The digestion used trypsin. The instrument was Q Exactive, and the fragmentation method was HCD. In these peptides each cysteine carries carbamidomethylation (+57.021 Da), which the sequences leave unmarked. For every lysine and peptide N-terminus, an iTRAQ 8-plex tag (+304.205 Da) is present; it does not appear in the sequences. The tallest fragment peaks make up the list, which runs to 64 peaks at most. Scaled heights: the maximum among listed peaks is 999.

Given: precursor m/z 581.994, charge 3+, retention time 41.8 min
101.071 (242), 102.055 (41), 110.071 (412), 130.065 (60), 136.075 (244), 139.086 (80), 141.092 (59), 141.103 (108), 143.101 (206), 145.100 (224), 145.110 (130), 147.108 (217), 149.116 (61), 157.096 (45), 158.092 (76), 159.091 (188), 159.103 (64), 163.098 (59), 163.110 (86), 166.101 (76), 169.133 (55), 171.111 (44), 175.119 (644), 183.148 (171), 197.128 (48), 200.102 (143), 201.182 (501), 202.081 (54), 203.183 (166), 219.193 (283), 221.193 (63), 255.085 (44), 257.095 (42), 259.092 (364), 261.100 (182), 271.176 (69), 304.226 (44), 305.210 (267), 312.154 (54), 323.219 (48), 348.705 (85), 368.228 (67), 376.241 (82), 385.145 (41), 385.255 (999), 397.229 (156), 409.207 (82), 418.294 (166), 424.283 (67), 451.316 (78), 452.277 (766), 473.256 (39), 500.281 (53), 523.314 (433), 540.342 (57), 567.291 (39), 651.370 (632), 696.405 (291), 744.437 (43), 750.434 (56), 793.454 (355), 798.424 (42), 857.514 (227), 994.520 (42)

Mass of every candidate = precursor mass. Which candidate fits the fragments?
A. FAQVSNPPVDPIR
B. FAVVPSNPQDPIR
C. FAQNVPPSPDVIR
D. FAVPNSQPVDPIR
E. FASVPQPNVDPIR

Option A.

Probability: 0.99
Identified fragments: 175.119 (y1), 385.255 (y3), 500.281 (y4), 696.405 (y6), 348.705 (y6++), 793.454 (y7), 397.229 (y7++), 994.520 (y9), 452.277 (b1), 523.314 (b2), 651.370 (b3), 750.434 (b4), 158.092 (y1-NH3), 271.176 (y2-NH3), 368.228 (y3-NH3), 424.283 (a1), 169.133 (internal PV-CO), 197.128 (internal PV), 200.102 (internal AQ), 202.081 (internal SN), 312.154 (internal PVD), 409.207 (internal PPVD), 101.071 (immonium Q), 305.210 (cleaved tag)